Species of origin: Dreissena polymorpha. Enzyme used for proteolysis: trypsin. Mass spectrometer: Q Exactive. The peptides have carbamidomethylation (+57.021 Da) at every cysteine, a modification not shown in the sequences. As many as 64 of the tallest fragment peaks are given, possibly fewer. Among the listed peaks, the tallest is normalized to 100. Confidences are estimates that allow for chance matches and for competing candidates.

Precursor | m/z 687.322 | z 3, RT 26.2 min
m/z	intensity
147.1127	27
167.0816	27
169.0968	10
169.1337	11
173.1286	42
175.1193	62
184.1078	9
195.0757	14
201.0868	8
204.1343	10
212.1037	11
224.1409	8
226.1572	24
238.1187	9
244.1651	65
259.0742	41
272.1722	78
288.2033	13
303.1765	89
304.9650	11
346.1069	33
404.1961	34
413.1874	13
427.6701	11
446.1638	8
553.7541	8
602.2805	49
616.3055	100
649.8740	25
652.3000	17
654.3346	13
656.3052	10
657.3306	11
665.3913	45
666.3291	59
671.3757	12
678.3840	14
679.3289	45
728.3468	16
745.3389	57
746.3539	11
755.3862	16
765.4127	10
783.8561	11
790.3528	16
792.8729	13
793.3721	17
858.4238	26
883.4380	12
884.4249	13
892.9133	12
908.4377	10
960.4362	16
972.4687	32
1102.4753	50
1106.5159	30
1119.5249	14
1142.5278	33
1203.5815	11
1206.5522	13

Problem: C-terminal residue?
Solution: K, lysine.

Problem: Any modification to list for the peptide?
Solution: Yes. Present: oxidation on M2.

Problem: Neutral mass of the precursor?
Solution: 2058.944 Da = 3 × (m/z − 1.00728).

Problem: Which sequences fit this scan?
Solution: QM(ox)SIEAEEDKQTHLCPK, 99%

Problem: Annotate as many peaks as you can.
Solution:
147.1127 y_1 +K
244.1651 y_2 +P
404.1961 y_3 +C
654.3346 y_5 +HL
755.3862 y_6 +T
883.4380 y_7 +Q
728.3468 y_12²⁺
792.8729 y_13²⁺ +E
783.8561 y_13-H2O²⁺
212.1037 b_2-CH4SO
259.0742 b_2-NH3
346.1069 b_3-NH3
793.3721 y_13²⁺ iso1

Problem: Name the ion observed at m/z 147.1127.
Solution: The ion at m/z 147.1127 is y_1, corresponding to the last residue (K), charge 1+.

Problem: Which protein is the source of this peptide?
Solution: Uncharacterized protein (DPMN_177718, A0A9D4EDT3), residues 636 to 652.